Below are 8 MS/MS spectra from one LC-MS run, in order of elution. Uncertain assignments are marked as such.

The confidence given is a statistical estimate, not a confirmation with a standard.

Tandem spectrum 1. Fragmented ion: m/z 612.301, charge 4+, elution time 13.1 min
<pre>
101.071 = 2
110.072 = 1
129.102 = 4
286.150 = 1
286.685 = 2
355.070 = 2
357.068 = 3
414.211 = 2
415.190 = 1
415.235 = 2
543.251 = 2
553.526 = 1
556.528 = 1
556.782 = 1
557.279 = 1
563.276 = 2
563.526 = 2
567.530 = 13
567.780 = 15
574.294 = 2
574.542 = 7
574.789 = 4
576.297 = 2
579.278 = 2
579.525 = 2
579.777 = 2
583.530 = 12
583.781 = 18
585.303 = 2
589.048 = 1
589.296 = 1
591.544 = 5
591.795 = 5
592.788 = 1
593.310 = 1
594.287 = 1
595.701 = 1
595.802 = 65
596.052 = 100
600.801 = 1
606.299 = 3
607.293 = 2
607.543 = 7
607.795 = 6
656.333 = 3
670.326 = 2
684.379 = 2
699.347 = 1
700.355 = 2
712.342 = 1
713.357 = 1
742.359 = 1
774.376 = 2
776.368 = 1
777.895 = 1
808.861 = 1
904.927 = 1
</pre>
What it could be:
1. REEQQRQQQQM(ox)EQERQRL picked at isotope +2 (strong)
Molecular formula: C95H162N38O36S
Calculated mass: 2443.1735 Da
Annotation:
imm. Q 101.071
b2 286.150
y4^2+ 286.685
b6^2+ 414.211
b3 415.190
y6^2+ 415.235
b4 543.251
parent-CH4SO^4+ 595.802
parent-CH4SO^4+ 13C 596.052
b9^2+ 606.299
parent-H2O^4+ 607.293
parent-NH3^4+ 607.543
parent-NH3^4+ 13C 607.795
b10^2+ 670.326
y5-NH3 684.379

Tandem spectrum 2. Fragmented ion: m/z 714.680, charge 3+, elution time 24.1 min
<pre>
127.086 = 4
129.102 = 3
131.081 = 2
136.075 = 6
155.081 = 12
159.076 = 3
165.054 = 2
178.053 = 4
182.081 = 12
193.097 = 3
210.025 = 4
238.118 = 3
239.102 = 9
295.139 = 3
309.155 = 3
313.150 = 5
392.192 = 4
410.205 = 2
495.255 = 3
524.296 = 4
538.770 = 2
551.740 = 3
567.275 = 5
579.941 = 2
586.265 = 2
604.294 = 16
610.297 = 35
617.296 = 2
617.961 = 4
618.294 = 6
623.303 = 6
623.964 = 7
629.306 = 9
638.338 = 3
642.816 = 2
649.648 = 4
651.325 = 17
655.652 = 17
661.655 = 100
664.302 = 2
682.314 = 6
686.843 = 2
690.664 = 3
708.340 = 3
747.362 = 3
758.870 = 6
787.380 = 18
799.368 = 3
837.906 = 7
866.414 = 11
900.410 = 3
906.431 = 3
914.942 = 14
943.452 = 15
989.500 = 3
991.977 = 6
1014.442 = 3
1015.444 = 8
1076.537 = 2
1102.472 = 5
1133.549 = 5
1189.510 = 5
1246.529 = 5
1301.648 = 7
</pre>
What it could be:
1. ASPGPGTGSGAPAGSGGKERSENL picked at isotope +1 (very strong)
Molecular formula: C86H141N29O35
Calculated mass: 2140.0145 Da
Annotation:
a2 131.081
b2 159.076
b3-H2O 238.118
b4-H2O 295.139
internal-PGPG 309.155
b4 313.150
b5-H2O 392.192
b5 410.205
y9^2+ 495.255
y10^2+ 538.770
y11^2+ 567.275
y21^3+ 629.306
y13-NH3^2+ 642.816
y13^2+ 651.325
y22^3+ 661.655
y14^2+ 686.843
y23^3+ 690.664
parent-H2O^3+ 708.340
y6 747.362
y16^2+ 758.870
y17^2+ 787.380
y18^2+ 837.906
y19^2+ 866.414
y20-NH3^2+ 906.431
y20^2+ 914.942
y21^2+ 943.452
y9 989.500
y22^2+ 991.977
y10 1076.537
y11 1133.549
y13 1301.648

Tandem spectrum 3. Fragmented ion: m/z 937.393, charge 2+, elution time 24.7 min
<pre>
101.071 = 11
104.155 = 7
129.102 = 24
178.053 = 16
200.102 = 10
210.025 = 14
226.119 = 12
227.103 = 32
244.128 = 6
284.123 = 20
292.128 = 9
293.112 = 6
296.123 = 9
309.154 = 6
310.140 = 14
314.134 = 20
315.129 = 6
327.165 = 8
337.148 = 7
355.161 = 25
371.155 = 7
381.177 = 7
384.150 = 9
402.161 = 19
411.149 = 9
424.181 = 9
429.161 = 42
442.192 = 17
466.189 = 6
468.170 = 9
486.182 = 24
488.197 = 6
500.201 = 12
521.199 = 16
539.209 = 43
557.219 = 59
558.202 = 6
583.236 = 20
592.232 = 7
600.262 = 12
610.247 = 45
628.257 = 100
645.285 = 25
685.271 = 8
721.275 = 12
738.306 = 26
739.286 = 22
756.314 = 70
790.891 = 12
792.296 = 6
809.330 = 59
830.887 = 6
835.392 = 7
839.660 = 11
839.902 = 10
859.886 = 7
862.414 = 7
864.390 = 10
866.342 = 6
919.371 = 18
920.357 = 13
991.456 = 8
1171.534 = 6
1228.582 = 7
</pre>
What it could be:
1. TEQEEADSQ(deam)GC(cam)VQKTY (very weak)
2. TEQEEADSQGC(cam)VQ(deam)KTY (very weak)
3. TEQEEADSQGC(cam)VQKTY picked at isotope +1 (very weak)
Annotation (best match):
imm. Q 101.071
b4 488.197
y12-NH3^2+ 685.271

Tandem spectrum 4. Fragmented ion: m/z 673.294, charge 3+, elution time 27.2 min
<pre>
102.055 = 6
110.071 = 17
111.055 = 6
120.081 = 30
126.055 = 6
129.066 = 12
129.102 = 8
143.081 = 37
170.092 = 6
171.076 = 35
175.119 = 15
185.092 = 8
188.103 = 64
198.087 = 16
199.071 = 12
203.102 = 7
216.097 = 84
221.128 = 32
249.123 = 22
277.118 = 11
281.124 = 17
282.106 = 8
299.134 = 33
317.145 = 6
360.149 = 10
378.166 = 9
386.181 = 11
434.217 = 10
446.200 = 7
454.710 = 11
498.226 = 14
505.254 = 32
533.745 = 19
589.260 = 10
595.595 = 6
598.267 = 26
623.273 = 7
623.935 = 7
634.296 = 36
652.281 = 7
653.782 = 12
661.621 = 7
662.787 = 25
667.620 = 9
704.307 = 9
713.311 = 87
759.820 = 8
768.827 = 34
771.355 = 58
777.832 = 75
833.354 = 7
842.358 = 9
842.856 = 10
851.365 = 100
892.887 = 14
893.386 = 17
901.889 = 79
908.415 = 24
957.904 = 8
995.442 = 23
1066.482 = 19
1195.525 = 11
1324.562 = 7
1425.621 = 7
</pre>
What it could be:
1. NTTFETEEASHHEAC(cam)VR (very strong)
Molecular formula: C82H124N26O32S
Calculated mass: 2016.8596 Da
Annotation:
imm. E 102.055
imm. H 110.071
imm. F 120.081
y1 175.119
internal-TT-H2O 185.092
a2 188.103
b2-H2O 198.087
b2-NH3 199.071
internal-TT 203.102
b2 216.097
internal-TF-CO 221.128
internal-TF 249.123
internal-FE 277.118
b3-H2O 299.134
b3 317.145
internal-TFE 378.166
y6^2+ 386.181
y3 434.217
b4-H2O 446.200
y7^2+ 454.710
y8^2+ 498.226
y4 505.254
y9^2+ 533.745
y10-H2O^2+ 589.260
y10^2+ 598.267
y5 634.296
y11-H2O^2+ 653.782
y11^2+ 662.787
parent-NH3^3+ 667.620
y12-H2O^2+ 704.307
y12^2+ 713.311
y13-H2O^2+ 768.827
y6 771.355
y13^2+ 777.832
y14-H2O^2+ 842.358
y14-NH3^2+ 842.856
y14^2+ 851.365
y15-H2O^2+ 892.887
y15-H2O^2+ 13C 893.386
y15^2+ 901.889
y7 908.415
y8 995.442
y9 1066.482
y10 1195.525
y11 1324.562
y12 1425.621

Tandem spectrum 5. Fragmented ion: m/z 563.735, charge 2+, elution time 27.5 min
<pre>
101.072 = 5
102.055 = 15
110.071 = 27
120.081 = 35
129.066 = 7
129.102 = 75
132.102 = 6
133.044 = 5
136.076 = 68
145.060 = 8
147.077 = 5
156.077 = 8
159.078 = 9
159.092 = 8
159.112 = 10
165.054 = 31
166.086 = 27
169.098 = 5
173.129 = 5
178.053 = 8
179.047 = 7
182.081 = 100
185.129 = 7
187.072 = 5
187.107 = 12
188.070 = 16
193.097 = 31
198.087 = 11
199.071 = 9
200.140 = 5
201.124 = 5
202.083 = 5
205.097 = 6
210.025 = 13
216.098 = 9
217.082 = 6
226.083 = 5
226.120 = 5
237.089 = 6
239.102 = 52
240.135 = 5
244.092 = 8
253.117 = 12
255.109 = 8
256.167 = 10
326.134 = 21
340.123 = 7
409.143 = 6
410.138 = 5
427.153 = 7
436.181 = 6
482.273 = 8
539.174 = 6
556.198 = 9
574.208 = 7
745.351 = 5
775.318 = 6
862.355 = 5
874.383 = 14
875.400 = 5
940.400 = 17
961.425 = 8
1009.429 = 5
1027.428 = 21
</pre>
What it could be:
1. ENNSEVGASGY (very strong)
Molecular formula: C45H67N13O21
Calculated mass: 1125.4574 Da
Annotation:
a1 102.055
imm. Y 136.076
y1 182.081
a2 216.098
b2-H2O 226.083
y2 239.102
b2 244.092
y3 326.134
b3-H2O 340.123
b4-H2O 427.153
y5-H2O 436.181
b5-H2O 556.198
b5 574.208

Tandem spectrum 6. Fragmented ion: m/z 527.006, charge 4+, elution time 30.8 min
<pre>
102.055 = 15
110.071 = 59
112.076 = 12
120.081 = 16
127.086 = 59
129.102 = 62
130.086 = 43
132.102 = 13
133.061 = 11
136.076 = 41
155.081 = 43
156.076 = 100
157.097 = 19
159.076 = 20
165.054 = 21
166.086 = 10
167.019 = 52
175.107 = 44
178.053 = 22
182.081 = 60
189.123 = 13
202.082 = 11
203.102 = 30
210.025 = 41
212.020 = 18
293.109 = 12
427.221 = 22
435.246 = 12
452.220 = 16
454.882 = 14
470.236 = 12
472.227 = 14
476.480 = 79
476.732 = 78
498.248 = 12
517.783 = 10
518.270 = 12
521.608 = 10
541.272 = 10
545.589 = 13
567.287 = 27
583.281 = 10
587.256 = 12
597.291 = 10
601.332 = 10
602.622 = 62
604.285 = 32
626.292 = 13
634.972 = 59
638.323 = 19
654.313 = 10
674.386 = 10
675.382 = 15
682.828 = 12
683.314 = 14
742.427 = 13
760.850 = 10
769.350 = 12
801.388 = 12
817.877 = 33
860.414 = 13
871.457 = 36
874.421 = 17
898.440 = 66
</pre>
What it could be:
1. TTPPQDSSQRLTHDASNIH (strong)
Molecular formula: C86H137N29O33
Calculated mass: 2103.9934 Da
Annotation:
imm. H 110.071
y1 156.076
a2 175.107
b2 203.102
y4-H2O 452.220
y4 470.236
y17^4+ 476.480
y17^4+ 13C 476.732
y5 541.272
y16^3+ 602.622
y17^3+ 634.972

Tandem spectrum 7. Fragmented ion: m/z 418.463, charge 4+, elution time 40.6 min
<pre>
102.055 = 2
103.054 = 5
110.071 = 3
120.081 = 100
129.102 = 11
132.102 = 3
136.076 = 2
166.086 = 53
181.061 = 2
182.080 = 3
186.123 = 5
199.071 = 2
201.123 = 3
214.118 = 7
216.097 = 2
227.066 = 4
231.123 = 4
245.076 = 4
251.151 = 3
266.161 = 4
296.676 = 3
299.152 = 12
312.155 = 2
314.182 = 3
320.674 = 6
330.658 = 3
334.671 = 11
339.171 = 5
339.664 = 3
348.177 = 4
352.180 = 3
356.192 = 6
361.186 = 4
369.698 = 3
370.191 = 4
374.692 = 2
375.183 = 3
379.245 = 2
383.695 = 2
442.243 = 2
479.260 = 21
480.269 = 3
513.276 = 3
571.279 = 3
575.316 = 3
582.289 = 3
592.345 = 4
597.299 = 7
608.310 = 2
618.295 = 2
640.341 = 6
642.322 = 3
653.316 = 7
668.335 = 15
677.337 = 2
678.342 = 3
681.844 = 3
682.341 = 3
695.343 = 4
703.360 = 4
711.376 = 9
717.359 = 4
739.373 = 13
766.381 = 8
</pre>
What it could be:
1. KHINDSAPEVRDAAF picked at isotope +1 (very strong)
Molecular formula: C72H112N22O24
Calculated mass: 1668.8220 Da
Annotation:
imm. E 102.055
imm. H 110.071
imm. F 120.081
y1 166.086
internal-HI 251.151
b2 266.161
b6-H2O^2+ 339.171
b6-NH3^2+ 339.664
b6^2+ 348.177
b7-H2O^2+ 374.692
b7-NH3^2+ 375.183
b3 379.245
b7^2+ 383.695
internal-VRDA 442.243
internal-PEVRD 597.299
b5 608.310
internal-PEVRDA 668.335
b6-H2O 677.337
b6-H2O 13C 678.342
b12^2+ 681.844
b12^2+ 13C 682.341
b6 695.343
b13^2+ 717.359
b7 766.381

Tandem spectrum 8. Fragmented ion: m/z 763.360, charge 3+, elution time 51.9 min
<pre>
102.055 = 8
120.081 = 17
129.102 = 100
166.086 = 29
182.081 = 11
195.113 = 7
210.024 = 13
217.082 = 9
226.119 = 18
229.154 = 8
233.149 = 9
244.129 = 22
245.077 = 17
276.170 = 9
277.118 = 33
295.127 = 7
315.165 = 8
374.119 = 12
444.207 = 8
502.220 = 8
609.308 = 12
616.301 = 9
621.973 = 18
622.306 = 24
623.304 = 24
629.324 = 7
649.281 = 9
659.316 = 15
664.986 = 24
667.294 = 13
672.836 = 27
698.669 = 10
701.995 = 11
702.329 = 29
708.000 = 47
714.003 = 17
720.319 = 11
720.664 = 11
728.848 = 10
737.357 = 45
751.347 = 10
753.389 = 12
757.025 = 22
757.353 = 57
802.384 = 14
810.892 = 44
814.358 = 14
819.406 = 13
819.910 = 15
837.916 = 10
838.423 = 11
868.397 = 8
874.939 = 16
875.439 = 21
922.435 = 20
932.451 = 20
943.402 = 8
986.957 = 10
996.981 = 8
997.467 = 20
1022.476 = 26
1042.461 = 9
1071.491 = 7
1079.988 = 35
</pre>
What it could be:
1. KDAEGKSRGC(cam)GVVEFKDEEF picked at isotope +1 (very strong)
Molecular formula: C97H151N27O35S
Calculated mass: 2286.0587 Da
Annotation:
imm. E 102.055
imm. F 120.081
y1 166.086
internal-DE-CO 217.082
b2-H2O 226.119
b2 244.129
internal-DE 245.077
internal-FK 276.170
y2-H2O 277.118
y2 295.127
b3 315.165
internal-DEE 374.119
b4 444.207
b12^2+ 623.304
b6 629.324
y5-H2O 649.281
y5 667.294
b13^2+ 672.836
b14-NH3^2+ 728.848
b14^2+ 737.357
parent-H2O^3+ 757.025
parent-NH3^3+ 757.353
b15-NH3^2+ 802.384
b15^2+ 810.892
y6 814.358
b16^2+ 874.939
b16^2+ 13C 875.439
y16^2+ 922.435
b17^2+ 932.451
y7 943.402
y17^2+ 986.957
b18^2+ 996.981
y18^2+ 1022.476
y8 1042.461
b10-H2O 1071.491
y19^2+ 1079.988

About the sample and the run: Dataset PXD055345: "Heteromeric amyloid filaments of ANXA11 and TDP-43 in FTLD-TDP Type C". The analysed material came from Homo sapiens. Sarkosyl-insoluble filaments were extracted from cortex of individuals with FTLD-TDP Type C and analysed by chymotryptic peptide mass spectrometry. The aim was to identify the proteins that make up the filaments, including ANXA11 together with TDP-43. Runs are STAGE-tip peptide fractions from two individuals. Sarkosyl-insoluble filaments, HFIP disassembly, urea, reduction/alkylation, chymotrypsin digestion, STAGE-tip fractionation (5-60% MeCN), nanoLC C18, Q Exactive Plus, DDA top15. Sample conditions: material: prefrontal cortex, sarkosyl-insoluble filament extract; clinical group: FTLD-TDP type C; extract: sarkosyl-insoluble, chymotrypsin digest; fraction: 1. The proteins underwent chymotrypsin digestion. Fragmentation: HCD; instrument: Q Exactive Plus.